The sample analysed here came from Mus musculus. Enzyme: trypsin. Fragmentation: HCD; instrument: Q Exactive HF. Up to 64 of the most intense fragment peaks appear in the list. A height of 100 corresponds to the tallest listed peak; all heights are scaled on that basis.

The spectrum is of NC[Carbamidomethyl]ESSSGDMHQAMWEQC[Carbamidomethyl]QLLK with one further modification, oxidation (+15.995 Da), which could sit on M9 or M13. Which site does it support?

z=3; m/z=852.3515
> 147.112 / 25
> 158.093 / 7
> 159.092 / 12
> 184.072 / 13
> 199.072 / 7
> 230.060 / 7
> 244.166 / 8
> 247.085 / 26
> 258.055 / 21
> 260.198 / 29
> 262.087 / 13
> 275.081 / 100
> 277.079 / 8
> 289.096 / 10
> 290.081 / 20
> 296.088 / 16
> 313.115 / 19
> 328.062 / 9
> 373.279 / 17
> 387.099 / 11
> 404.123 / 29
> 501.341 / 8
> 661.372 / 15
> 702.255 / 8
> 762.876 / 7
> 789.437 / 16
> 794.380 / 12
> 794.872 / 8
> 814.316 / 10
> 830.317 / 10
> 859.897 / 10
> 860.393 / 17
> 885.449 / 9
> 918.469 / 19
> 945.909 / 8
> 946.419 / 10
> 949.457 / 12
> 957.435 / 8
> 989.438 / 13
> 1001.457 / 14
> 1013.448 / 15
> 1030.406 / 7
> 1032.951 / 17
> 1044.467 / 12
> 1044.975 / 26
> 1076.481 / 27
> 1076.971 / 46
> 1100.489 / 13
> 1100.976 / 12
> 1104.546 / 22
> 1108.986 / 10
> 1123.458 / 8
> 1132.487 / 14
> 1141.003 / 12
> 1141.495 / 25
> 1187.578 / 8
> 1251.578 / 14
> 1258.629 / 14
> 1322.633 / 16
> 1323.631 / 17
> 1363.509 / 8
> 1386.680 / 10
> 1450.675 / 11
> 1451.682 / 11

site: M13 | peptide: NC[Carbamidomethyl]ESSSGDMHQAM[Oxidation]WEQC[Carbamidomethyl]QLLK. y12²⁺ at 794.380, y9 at 1251.578 and y10 at 1322.633 can be matched with the modification on M13, but not with it on M9.

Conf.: confident
Assigned peaks:
ion	m/z
y1	147.112
y2	260.198
y3	373.279
y4	501.341
y5	661.372
y6	789.437
y7	918.469
y8	1104.546
y9	1251.578
y10	1322.633
y11	1450.675
y12²⁺	794.380
y13²⁺	859.897
y15²⁺	945.909
y16²⁺	989.438
y17²⁺	1032.951
y18²⁺	1076.481
y19²⁺	1141.003
b2	275.081
b3	404.123
y10-CH4SO	1258.629
y11-CH4SO	1386.680
y16-CH4SO²⁺	957.435
y18-CH4SO²⁺	1044.467
y19-CH4SO²⁺	1108.986
y19-NH3²⁺	1132.487
b2-NH3	258.055
b3-NH3	387.099
a2	247.085
int(C[Carbamidomethyl]E-CO)	262.087
int(QC[Carbamidomethyl])	289.096
int(C[Carbamidomethyl]E)	290.081
imm W	159.092
y13²⁺+i	860.393
y15²⁺+i	946.419
y18-CH4SO²⁺+i	1044.975
y10+i	1323.631
y11+i	1451.682